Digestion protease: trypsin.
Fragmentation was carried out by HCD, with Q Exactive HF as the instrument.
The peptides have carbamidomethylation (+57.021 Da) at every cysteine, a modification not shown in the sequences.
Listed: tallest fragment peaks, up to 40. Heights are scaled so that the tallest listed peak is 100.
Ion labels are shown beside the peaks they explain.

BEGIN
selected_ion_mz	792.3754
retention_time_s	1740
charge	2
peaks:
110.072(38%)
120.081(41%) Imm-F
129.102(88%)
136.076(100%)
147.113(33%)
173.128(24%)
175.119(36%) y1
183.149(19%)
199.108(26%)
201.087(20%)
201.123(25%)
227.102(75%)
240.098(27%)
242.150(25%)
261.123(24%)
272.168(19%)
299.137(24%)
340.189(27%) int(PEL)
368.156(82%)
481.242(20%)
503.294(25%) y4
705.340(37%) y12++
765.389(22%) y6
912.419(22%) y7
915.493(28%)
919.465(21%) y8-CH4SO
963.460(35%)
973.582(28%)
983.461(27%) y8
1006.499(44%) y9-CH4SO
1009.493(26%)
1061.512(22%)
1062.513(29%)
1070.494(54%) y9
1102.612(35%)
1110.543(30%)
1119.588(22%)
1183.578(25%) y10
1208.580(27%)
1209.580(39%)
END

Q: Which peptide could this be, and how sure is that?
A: SSPELSAM[Oxidation]FDSIQR (99%)

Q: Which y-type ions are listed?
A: y1, y4, y6, y7, y8, y9, y10 and y12.

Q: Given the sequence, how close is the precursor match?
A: The mass error is +4.1 ppm, as the calculated m/z is 792.3721.

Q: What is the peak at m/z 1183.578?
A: What appears at m/z 1183.578 is y10, namely the last 10 residues (LSAMFDSIQR), charge 1+.